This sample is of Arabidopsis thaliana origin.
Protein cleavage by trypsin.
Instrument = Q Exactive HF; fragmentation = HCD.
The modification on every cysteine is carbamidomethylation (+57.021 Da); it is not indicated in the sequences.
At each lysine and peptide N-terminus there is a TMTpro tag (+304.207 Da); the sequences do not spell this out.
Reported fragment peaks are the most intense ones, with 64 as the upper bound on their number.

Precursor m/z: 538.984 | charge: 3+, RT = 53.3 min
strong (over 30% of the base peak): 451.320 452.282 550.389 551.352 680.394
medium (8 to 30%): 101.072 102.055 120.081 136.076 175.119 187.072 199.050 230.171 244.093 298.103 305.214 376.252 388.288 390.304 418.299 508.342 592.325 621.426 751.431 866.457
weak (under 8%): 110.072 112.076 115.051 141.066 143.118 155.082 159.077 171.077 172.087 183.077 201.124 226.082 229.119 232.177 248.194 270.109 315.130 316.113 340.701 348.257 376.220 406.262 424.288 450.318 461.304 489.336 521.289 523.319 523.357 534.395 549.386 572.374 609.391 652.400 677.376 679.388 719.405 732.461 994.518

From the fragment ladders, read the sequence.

From precursor m/z 538.984 and charge 3+, the neutral mass comes to 1613.930 Da.

y ladder from the C-terminus, baseline water + proton = 19.018:
y1 451.320: +432.302 = K(+304.21)
y2 550.389: +99.069 = V
y3 621.426: +71.037 = A
End of the y ladder to MH+: 993.51 = an unassigned stretch

b ladder as read from the N-terminus, with a proton (1.007) as the base:
b1 452.282: +451.275 = F with the terminal +304.21
b2 551.352: +99.070 = V
b3 680.394: +129.042 = E
b4 751.431: +71.037 = A
b5 866.457: +115.026 = D
b6 994.518: +128.061 = Q
MH+ less water exceeds the last b ion by 602.41, corresponding to an unassigned stretch

Record: peptide FVEADQAVK, matched; mass 1613.927 Da, calculated.

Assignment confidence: 0.99
Peak assignments:
- imm(Q), 101.072
- imm(E), 102.055
- imm(F), 120.081
- internal-AD-CO, 159.077
- internal-AD, 187.072
- internal-VE-CO, 201.124
- internal-VE, 229.119
- internal-DQ, 244.093
- internal-EAD-H2O, 298.103
- intact tag, 305.214
- internal-ADQ, 315.130
- internal-EAD, 316.113
- a1, 424.288
- y1, 451.320
- b1, 452.282
- a2, 523.357
- y2, 550.389
- b2, 551.352
- y3, 621.426
- a3, 652.400
- b3, 680.394
- y4-NH3, 732.461
- b4, 751.431
- b5, 866.457
- b6, 994.518